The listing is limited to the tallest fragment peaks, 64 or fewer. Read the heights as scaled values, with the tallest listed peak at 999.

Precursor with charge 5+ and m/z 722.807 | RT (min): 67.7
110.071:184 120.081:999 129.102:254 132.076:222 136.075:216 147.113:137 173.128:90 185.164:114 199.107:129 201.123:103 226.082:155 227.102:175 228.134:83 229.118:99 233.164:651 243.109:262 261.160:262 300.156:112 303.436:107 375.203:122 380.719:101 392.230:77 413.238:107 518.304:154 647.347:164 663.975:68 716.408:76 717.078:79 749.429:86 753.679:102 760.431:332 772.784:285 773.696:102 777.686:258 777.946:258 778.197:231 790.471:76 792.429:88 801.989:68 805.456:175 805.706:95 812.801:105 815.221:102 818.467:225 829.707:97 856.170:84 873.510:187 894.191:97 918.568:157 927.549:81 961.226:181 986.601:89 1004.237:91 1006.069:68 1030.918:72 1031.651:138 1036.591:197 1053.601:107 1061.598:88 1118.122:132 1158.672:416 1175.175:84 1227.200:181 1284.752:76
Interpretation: FLNQPETTLLHPIIQFDRSFLLLILEKNTR
Reliability: confident
PTMs: none; Theoretical neutral mass: 3609.0083 Da; Cleavages seen: 16 of 29; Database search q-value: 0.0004
Peaks accounted for:
ion	m/z
immonium H	110.071
immonium F	120.081
int. PE-CO	199.107
int. PE	227.102
int. LN	228.134
a2	233.164
int. NQ	243.109
b2	261.160
b3	375.203
y6^2+	380.719
y4	518.304
y5	647.347
y6	760.431
y19^3+	772.784
y13^2+	801.989
y20^3+	818.467
y21^3+	856.170
y7	873.510
y23^3+	927.549
y24^3+	961.226
y8	986.601
y25^3+	1004.237
y26^3+	1036.591
y17^2+	1053.601
y19^2+	1158.672
y20^2+	1227.200

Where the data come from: Digestion enzyme: trypsin. The experiment used Q Exactive HF-X as its mass spectrometer.